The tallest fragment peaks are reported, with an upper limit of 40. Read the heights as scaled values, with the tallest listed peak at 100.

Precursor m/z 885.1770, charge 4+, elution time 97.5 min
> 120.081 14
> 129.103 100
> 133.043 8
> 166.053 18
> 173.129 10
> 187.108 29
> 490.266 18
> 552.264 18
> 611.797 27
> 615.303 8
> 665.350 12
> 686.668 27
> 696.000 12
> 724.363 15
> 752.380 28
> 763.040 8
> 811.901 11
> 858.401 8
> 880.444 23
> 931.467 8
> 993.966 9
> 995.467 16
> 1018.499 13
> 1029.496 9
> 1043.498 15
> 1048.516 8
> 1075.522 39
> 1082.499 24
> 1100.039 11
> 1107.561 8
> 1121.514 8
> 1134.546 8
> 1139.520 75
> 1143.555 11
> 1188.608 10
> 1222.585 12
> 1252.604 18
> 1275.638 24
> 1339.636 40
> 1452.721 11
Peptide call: DVKFFENRAN(deam)GQSKGFC(cam)VISLGSDQSIRMVM(ox)
Conf.: 75%
Could also be: DVKFFENRAN(deam)GQSKGFC(cam)VISLGSDQSIRM(ox)VM, 15%
Protein match: Cleavage and polyadenylation specificity factor subunit 6 (LOC113500207, A0A7E5W943)
Measured neutral mass: 3536.679 Da
Fragment ions (best match): 166.053 [y(1)]; 552.264 [y(4)]; 665.350 [y(5)]; 752.380 [y(6)]; 880.444 [y(7)]; 995.467 [y(8)]; 1082.499 [y(9)]; 1139.520 [y(10)]; 1252.604 [y(11)]; 1339.636 [y(12)]; 1452.721 [y(13)]; 490.266 [b(4)]; 1107.561 [b(9)]; 1222.585 [b(10)]; 611.797 [b(10)++]; 811.901 [b(14)++]; 993.966 [b(17)++]; 1043.498 [b(18)++]; 696.000 [b(18)+++]; 1100.039 [b(19)++]; 1143.555 [b(20)++]; 931.467 [y(8)-CH4SO]; 1018.499 [y(9)-CH4SO]; 1075.522 [y(10)-CH4SO]; 1121.514 [y(10)-H2O]; 1188.608 [y(11)-CH4SO]; 1275.638 [y(12)-CH4SO]; 1134.546 [b(20)-H2O++]; 187.108 [a(2)]; 120.081 [immonium F]; 133.043 [immonium C(cam)]

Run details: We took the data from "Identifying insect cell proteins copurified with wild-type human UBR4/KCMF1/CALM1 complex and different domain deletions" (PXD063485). Material from Trichoplusia ni was analysed. Experimental condition: strain: High Five cells; material: purified recombinant human UBR4/KCMF1/CALM1 complex with copurified insect proteins; extract: HisTrap affinity and size-exclusion purification. The proteins underwent Asp-N digestion. The mass spectrometer used was Orbitrap Exploris 480, with HCD as the fragmentation method.